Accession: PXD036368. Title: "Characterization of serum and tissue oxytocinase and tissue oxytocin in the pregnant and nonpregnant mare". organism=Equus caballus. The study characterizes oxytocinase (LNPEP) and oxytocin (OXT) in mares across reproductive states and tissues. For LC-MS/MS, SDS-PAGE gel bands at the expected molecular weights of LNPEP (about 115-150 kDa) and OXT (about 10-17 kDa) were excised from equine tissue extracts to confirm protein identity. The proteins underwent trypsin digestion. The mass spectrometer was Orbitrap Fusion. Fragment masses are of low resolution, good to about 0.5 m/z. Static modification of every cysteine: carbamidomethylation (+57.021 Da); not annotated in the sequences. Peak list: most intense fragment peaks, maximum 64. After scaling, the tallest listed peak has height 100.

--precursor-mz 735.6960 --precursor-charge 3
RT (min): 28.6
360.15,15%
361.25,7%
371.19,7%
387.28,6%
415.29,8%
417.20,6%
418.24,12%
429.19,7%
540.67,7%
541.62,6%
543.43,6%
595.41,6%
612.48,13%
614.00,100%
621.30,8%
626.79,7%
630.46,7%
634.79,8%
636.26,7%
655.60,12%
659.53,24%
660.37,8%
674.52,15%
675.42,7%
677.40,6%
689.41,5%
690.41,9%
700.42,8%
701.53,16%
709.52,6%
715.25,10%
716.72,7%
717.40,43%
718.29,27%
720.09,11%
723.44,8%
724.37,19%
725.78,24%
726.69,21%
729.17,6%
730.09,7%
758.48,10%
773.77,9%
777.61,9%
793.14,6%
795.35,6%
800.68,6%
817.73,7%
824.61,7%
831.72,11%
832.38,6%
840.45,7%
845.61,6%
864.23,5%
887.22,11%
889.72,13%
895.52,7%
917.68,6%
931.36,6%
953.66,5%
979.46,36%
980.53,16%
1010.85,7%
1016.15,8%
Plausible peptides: {"ALDKDSFSDPYAHVSFLHR": "99%"}
PTMs: none | Formula: C100H145N27O30 | Theoretical neutral mass: 2204.0651 Da | Mass error: +0.5 ppm | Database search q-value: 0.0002 | Protein's organism: Equus caballus | Neutral mass: 2204.066 Da
Labelled peaks: 659.53 -> y5; 758.48 -> y6; 895.52 -> y7; 614.00 -> y10^2; 715.25 -> y12^2; 889.72 -> y15^2; 953.66 -> y16^2; 674.52 -> y17^3; 543.43 -> b5; 630.46 -> b6; 777.61 -> b7; 979.46 -> b9; 724.37 -> b13^2; 773.77 -> b14^2; 1016.15 -> b18^2; 612.48 -> b6-H2O; 660.37 -> y5 13C; 980.53 -> b9 13C